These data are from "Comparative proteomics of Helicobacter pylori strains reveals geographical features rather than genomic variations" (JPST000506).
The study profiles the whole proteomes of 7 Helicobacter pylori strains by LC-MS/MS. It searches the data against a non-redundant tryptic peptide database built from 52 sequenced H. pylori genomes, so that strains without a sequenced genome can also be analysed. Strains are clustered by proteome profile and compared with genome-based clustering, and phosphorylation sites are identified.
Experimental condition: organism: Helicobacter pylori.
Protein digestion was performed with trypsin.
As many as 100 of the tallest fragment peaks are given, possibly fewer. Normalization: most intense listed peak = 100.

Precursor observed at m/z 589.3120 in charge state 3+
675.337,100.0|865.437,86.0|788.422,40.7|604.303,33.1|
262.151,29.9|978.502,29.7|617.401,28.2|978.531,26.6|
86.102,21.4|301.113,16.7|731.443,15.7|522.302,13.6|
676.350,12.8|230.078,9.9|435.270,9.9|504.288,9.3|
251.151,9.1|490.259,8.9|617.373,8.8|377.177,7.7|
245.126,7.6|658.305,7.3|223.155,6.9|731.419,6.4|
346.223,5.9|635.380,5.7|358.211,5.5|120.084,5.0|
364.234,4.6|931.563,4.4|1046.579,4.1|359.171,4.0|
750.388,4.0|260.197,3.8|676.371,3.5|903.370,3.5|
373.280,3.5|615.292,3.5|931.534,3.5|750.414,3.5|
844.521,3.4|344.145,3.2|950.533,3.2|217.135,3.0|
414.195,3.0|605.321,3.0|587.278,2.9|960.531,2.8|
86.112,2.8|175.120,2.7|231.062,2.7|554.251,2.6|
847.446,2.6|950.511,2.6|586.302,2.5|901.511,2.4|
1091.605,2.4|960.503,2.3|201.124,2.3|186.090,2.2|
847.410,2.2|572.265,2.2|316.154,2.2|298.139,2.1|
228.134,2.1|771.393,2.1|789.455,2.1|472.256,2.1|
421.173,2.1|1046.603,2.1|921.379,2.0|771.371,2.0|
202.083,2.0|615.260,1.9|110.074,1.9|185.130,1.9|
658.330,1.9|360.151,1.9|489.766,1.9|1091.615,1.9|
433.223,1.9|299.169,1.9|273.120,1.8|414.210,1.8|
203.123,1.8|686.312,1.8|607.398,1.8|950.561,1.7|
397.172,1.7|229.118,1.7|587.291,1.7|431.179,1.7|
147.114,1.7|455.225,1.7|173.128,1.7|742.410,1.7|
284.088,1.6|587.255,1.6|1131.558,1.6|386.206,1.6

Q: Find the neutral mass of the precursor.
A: 1764.914 Da, from (m/z − 1.00728) × 3.

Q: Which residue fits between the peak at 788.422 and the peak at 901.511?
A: The gap amounts to 113.089; the matching residue is leucine or isoleucine (L/I) at residue mass 113.084.

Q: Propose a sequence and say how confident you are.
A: HILASIDDLIANLDSR, probability 0.99

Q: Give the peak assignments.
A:
* 675.337 = y6
* 865.437 = b8
* 788.422 = y7
* 604.303 = y5
* 262.151 = y2
* 978.531 = b9
* 522.302 = b5
* 435.270 = b4
* 504.288 = b5-H2O
* 251.151 = b2
* 490.259 = y4
* 617.373 = b6-H2O
* 377.177 = y3
* 245.126 = y2-NH3
* 658.305 = y6-NH3
* 223.155 = a2
* 346.223 = b3-H2O
* 635.380 = b6
* 364.234 = b3
* 359.171 = y3-H2O
* 750.414 = b7
* 344.145 = int(IDD)
* 950.533 = a9
* 414.195 = int(ANLD)
* 587.278 = y5-NH3
* 175.120 = y1
* 231.062 = int(DD)
* 901.511 = y8
* 1091.605 = b10
* 960.503 = b9-H2O
* 201.124 = int(SI)
* 228.134 = int(NL)
* 771.393 = y7-NH3
* 472.256 = y4-H2O
* 185.130 = int(LA)
* 360.151 = y3-NH3
* 489.766 = b9++
* 433.223 = b8++
* 299.169 = int(IAN)
* 229.118 = int(ID)
* 431.179 = int(SIDD)
* 173.128 = int(SI-CO)
* 1131.558 = y10
* 386.206 = y7-NH3++